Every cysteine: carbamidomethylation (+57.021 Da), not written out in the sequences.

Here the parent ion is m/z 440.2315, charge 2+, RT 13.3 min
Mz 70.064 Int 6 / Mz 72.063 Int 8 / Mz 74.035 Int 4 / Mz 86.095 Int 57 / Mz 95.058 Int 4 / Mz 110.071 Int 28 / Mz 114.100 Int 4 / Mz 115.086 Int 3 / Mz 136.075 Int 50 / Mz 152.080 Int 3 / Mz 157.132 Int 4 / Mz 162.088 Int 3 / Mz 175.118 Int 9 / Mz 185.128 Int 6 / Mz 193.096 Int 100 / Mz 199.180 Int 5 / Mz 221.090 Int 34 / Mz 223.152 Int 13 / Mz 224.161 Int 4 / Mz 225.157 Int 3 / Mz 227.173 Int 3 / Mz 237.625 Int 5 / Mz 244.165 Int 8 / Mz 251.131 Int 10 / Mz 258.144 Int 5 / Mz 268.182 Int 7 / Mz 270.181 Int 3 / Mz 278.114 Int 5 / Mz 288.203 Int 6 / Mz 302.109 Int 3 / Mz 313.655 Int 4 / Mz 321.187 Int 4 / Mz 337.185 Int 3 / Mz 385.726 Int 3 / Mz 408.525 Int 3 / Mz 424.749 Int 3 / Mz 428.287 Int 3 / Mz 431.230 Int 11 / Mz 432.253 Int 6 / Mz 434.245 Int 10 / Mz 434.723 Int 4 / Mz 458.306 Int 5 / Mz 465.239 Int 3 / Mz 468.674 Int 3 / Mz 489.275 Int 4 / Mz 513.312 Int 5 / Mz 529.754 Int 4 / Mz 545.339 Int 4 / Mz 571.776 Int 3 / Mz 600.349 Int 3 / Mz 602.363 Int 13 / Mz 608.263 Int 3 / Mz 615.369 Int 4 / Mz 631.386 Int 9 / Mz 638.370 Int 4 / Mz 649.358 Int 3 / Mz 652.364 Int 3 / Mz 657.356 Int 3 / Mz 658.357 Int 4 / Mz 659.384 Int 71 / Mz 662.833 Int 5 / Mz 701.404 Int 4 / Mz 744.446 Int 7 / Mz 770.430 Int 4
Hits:
  GYGGSGLLR, probability 0.90
Modifications: none
Molecular formula: C38H62N12O12
Theoretical neutral mass: 878.4610 Da
Precursor mass error: -14.3 ppm
Intensity explained: 61%
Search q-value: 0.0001
Neutral mass: 878.448 Da
Identified fragments:
immonium L/I	86.095
immonium Y	136.075
y1	175.118
a2	193.096
LL-CO internal	199.180
b2	221.090
LL internal	227.173
SGL internal	258.144
b3	278.114
y2	288.203
y7-H2O 2+	321.187
precursor-H2O 2+	431.230
y4	458.306
y5	545.339
y6	602.363
y7	659.384

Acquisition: Source organism: Pseudomonas taiwanensis. Recorded for this sample: strain: VLB120; material: cells. Enzymatic digestion was performed using trypsin. Acquisition instrument: 6550 iFunnel Q-TOF LC/MS.